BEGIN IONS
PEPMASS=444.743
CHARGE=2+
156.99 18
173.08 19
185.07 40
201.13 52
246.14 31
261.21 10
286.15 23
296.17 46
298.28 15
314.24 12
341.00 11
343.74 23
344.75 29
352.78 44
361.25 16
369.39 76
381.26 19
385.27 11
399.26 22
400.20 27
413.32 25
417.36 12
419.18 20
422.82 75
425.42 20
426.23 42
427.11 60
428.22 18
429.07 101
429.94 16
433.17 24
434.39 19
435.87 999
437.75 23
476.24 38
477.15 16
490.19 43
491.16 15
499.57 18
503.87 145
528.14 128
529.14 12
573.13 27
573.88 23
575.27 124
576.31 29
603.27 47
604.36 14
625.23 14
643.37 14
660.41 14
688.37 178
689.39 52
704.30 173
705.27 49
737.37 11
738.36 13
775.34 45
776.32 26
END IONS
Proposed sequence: ALTLEDAR
ID confidence: high, 98%
Other possibilities: none in contention
PTMs: none; Calculated mass: 887.4712 Da; Explained intensity: 50%; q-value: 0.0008; Protein's organism: Ceratopteris richardii; Neutral mass: 887.471 Da; Order not fixed by the main ion series: A1-L2, A7-R8
Matched peaks: 185.07 b2, 246.14 y2, 286.15 b3, 352.78 y6++, 399.26 b4, 435.87 parent-H2O++, 490.19 y4, 491.16 y4 13C, 528.14 b5, 529.14 b5 13C, 603.27 y5, 604.36 y5 13C, 704.30 y6, 705.27 y6 13C

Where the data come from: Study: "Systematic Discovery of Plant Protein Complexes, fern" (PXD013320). Origin (species): Ceratopteris richardii. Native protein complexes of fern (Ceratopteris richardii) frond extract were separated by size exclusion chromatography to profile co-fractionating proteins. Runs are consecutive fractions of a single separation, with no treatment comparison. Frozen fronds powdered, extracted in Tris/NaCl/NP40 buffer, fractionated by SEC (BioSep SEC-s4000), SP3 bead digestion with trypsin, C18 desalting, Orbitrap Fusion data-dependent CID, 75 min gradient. Experimental condition: run type: fraction series; material: frond extract; extract: native extract, size exclusion chromatography. Cleavage enzyme: trypsin. Spectra were acquired on Orbitrap Fusion. Expect fragment mass errors of up to 0.5 m/z.